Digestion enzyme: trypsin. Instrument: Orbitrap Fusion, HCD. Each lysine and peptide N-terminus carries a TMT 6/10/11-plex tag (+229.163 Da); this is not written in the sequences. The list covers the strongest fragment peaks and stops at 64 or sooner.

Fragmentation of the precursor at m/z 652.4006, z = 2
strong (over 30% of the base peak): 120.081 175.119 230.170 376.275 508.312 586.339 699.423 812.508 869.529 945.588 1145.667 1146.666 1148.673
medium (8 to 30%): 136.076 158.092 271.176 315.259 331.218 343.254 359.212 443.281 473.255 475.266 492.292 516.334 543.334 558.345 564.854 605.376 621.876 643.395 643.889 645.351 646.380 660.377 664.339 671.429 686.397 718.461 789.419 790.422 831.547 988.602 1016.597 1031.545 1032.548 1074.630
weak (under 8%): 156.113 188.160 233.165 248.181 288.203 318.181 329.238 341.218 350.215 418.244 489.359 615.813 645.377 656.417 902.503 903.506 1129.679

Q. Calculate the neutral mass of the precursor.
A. 1302.787 Da = 2 × (m/z − 1.00728).

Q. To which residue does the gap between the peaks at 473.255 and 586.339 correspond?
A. The residue matching the gap of 113.084 is leucine or isoleucine (L/I), residue mass 113.084.

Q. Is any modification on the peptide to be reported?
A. Modifications to report: none.

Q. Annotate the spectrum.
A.
ion	m/z
y1 +R	175.119
y2 +L	288.203
y4 +GF	492.292
y5 +I	605.376
y6 +L	718.461
y7 +L	831.547
y8 +N	945.588
b1 +E	359.212
b2 +N	473.255
b3 +L	586.339
b4 +L	699.423
b5 +I	812.508
b6 +G	869.529
b7 +F	1016.597
b8 +L	1129.679
y1-NH3	158.092
y2-NH3	271.176
y3-NH3	418.244
y4-NH3	475.266
a1	331.218
a3	558.345
a4	671.429
a7	988.602
prec-H2O 2+	643.395
prec-NH3 2+	643.889
internal IGF	318.181
internal NLL	341.218
imm F	120.081
cleaved tag	230.170

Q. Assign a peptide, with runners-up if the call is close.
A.
#1 ENLLIGFLR | 0.99
Likely co-fragmented peptide: TLTDELEVIEGM[Oxidation]K [z=3] - y1 376.275, b4 660.377, b5 789.419, b6 902.503, b7 1031.545